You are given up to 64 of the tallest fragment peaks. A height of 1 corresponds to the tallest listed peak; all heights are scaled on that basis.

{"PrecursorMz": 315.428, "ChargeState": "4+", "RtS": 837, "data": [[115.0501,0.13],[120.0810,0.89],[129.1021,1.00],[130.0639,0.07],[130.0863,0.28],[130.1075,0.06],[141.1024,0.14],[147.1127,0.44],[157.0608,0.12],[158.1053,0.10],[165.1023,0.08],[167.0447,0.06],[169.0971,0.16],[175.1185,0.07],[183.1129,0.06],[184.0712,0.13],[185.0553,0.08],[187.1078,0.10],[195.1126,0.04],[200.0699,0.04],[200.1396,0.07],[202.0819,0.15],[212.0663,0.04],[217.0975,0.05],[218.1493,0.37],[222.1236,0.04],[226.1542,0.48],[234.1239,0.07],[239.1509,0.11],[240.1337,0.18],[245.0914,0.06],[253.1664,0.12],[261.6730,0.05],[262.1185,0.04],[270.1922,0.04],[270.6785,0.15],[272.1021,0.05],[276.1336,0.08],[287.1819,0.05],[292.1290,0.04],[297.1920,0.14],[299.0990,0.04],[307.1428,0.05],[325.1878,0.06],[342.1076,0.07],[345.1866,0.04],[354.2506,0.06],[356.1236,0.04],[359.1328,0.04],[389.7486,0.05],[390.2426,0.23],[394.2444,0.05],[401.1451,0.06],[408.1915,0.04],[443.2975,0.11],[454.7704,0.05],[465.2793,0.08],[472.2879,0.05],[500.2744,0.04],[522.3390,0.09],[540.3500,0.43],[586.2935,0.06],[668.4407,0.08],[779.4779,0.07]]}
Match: SNNFQKPKPAK, probability 0.99
Modifications: none
Calculated monoisotopic mass: 1257.6830 Da
Backbone bonds with an ion: 8 of 10
Observed mass: 1257.683 Da
Stretches of unproven order: S1-N2, F4-Q5
Peak assignments: 129.1021 is y(1)-H2O+, 120.0810 is F immonium, 226.1542 is internal KP, 147.1127 is y(1)+, 540.3500 is y(5)+, 218.1493 is y(2)+, 130.0863 is y(1)-NH3+, 390.2426 is y(7)-NH3++, 169.0971 is internal PA, 202.0819 is b(2)+, 270.6785 is y(5)++, 141.1024 is internal PA-CO, 297.1920 is y(3)-H2O+, 184.0712 is b(2)-H2O+, 443.2975 is y(4)+, 158.1053 is y(3)++, 668.4407 is y(6)+, 185.0553 is b(2)-NH3+, 276.1336 is internal FQ, 234.1239 is internal NF-CO, 200.1396 is y(2)-H2O+, 779.4779 is y(7)-NH3+, 354.2506 is internal KPK, 472.2879 is y(8)++, 394.2444 is internal PKPA, 299.0990 is b(3)-NH3+, 262.1185 is internal NF

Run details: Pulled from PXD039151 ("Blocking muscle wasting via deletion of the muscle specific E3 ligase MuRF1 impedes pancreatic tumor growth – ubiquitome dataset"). The sample analysed here came from Mus musculus. The sample: material: tibialis anterior muscle (pooled); extract: diGly (K-ε-GG) ubiquitin remnant peptide enrichment. The enzyme used for digestion was trypsin. Instrument used: Orbitrap Fusion Lumos. Fragmentation used: HCD.